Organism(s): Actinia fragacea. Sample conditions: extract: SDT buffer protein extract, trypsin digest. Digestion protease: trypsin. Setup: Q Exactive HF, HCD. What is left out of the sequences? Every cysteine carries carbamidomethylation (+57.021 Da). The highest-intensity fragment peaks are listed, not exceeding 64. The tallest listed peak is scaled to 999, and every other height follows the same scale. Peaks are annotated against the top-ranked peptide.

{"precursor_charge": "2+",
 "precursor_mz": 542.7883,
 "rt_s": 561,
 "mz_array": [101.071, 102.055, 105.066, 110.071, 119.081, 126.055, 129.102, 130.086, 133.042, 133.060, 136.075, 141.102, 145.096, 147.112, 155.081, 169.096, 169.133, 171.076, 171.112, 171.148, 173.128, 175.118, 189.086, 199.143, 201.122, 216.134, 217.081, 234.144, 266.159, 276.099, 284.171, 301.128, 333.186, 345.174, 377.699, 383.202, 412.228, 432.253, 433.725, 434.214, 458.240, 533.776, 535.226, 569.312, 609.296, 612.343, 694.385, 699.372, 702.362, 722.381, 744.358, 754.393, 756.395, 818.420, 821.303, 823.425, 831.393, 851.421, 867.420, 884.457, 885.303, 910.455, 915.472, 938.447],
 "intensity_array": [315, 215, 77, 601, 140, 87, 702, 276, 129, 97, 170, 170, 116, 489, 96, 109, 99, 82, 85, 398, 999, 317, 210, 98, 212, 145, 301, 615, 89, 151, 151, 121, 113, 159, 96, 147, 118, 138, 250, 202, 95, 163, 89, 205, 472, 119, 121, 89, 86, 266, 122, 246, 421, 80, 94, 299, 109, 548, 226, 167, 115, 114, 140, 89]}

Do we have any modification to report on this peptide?
No, nothing to report.

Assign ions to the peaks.
| m/z | ion |
|---|---|
| 147.112 | y1 +K |
| 234.144 | y2 +S |
| 702.362 | y6 |
| 383.202 | b3 +RPE |
| 609.296 | b5 +PE |
| 722.381 | b6 +I |
| 851.421 | b7 +E |
| 938.447 | b8 +S |
| 129.102 | y1-H2O |
| 130.086 | y1-NH3 |
| 216.134 | y2-H2O |
| 345.174 | y3-H2O |
| 910.455 | y8-H2O |
| 694.385 | a6 |
| 823.425 | a7 |
| 533.776 | precursor-H2O(2+) |
| 102.055 | E immonium |

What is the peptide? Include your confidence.
RPEPEIESK, probability 90%

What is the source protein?
Uncharacterized protein LOC116297760 (LOC116297760, A0A6P8I283, Actinia tenebrosa), residues 158 to 166.

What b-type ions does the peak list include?
b3, b5, b6, b7 and b8.

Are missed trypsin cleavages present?
Missed cleavages: none.

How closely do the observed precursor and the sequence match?
The calculated value is m/z 542.7853, and the resulting error is +5.5 ppm.